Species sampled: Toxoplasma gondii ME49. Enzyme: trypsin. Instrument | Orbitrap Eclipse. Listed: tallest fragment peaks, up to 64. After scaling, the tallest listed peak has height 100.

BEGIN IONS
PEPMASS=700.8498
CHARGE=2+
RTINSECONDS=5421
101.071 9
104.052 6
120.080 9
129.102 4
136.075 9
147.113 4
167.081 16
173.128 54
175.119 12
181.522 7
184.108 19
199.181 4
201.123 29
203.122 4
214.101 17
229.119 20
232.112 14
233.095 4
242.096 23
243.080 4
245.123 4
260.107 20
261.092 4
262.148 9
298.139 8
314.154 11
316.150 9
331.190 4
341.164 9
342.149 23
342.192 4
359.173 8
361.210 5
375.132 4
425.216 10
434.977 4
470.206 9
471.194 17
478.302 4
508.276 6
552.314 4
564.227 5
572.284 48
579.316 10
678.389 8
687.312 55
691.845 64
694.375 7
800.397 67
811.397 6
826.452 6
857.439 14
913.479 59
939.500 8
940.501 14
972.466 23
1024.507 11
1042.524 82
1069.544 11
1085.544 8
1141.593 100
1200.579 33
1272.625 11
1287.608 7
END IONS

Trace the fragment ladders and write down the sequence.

The precursor has m/z 700.8498 and charge 2+, which gives a neutral mass of 1399.685 Da.

In the y series, reading runs from the C-terminus and begins at water plus a proton (19.018):
y1 175.119: +156.101 = R
y3 425.216: +250.097 = possibly S + Y (order not shown)
y4 572.284: +147.068 = F
y5 687.312: +115.028 = D
y6 800.397: +113.085 = L/I
y7 913.479: +113.082 = L/I
y8 1042.524: +129.045 = E
y9 1141.593: +99.069 = V
y10 1272.625: +131.032 = M
MH+ exceeds the last y ion by 128.07, corresponding to Q

b ladder (N-terminus first), start = proton (1.007):
b2 260.107: +259.100 = possibly C(+57.02) + V, or M + Q (order not shown)
b3 359.173: +99.066 = V

Result: QMVELLDF{250.097}R, incomplete where a mass is shown. L stands for leucine or isoleucine, which have the same mass.

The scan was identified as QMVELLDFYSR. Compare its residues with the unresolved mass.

250.097: YS, 250.095 by calculation
The peptide's calculated mass is 1399.681 Da.

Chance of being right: 99%
Ion assignments: 101.071 a1, 104.052 imm(M), 120.080 imm(F), 136.075 imm(Y), 175.119 y1, 201.123 internal VE-CO, 229.119 internal VE, 232.112 a2, 242.096 b2-H2O, 243.080 b2-NH3, 245.123 y2-NH3, 260.107 b2, 341.164 b3-H2O, 342.149 b3-NH3, 359.173 b3, 425.216 y3, 470.206 b4-H2O, 471.194 b4-NH3, 572.284 y4, 687.312 y5, 691.845 parent-H2O++, 800.397 y6, 811.397 b7-H2O, 913.479 y7, 1024.507 y8-H2O, 1042.524 y8, 1141.593 y9, 1272.625 y10